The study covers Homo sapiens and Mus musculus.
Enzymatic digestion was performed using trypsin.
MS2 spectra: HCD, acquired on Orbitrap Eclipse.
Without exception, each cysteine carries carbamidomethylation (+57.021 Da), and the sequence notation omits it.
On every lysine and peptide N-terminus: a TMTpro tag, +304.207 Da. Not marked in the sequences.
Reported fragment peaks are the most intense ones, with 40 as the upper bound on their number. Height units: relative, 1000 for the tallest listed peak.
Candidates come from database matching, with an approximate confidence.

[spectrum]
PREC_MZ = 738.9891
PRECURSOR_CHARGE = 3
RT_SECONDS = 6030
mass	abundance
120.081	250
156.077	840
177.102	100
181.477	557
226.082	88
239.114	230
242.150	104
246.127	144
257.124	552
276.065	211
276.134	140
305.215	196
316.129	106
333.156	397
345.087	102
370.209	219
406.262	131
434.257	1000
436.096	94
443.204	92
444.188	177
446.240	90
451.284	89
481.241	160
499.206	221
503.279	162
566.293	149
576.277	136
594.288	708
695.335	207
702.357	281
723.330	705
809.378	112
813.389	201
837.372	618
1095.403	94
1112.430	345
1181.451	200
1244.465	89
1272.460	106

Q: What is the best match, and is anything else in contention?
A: ECENCDCLQGFQLTH - 0.99

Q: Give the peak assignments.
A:
* 120.08 = immonium F
* 156.08 = y1
* 239.11 = y2-H2O
* 242.15 = internal LQ
* 257.12 = y2
* 276.07 = internal CD
* 276.13 = internal FQ
* 305.22 = tag ion
* 333.16 = internal QGF
* 370.21 = y3
* 406.26 = a1
* 434.26 = b1
* 436.10 = internal CDC
* 446.24 = internal LQGF
* 481.24 = y4-NH3
* 566.29 = a2
* 576.28 = b2-H2O
* 594.29 = b2
* 695.34 = a3
* 702.36 = y6
* 723.33 = b3
* 809.38 = a4
* 813.39 = y7-NH3
* 837.37 = b4
* 1095.40 = b6-NH3
* 1112.43 = b6
* 1244.47 = a7
* 1272.46 = b7

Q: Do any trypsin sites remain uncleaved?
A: None present.

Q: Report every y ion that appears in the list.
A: y1, y2, y3 and y6.

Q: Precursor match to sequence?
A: theoretical_mz=738.9894; error=-0.4 ppm.